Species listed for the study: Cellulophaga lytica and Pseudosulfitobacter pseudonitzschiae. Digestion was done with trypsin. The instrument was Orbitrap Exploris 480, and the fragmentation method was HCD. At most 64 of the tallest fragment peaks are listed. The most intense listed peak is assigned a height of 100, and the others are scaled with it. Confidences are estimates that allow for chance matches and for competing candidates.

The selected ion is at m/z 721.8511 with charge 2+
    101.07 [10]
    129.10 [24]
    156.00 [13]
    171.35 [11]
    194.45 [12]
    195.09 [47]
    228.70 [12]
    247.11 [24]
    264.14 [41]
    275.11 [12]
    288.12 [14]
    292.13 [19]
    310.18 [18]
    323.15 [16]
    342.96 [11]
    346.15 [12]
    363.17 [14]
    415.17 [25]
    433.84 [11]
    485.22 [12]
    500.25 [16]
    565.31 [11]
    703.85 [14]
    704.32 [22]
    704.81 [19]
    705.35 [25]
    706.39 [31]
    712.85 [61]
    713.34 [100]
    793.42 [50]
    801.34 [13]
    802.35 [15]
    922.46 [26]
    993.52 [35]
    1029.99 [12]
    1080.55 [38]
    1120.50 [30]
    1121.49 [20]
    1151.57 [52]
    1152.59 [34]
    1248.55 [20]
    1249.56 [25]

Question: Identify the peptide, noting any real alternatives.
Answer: QYASAESPNGKYK
Certainty: firm, 99%

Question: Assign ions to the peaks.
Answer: 101.07 [a1], 129.10 [y1-H2O], 264.14 [a2], 275.11 [b2-NH3], 288.12 [SAE internal], 292.13 [b2], 310.18 [y2], 346.15 [b3-NH3], 363.17 [b3], 706.39 [y6], 712.85 [prec-H2O^2], 713.34 [prec-NH3^2], 793.42 [y7], 922.46 [y8], 1080.55 [y10], 1151.57 [y11]

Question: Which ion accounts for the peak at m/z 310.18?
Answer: For m/z 310.18, the assignment is y2: the last 2 residues (YK), charge 1+.

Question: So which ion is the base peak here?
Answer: Assignment for m/z 713.34: prec-NH3^2, i.e. the whole peptide after loss of ammonia.

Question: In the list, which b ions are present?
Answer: b2 and b3.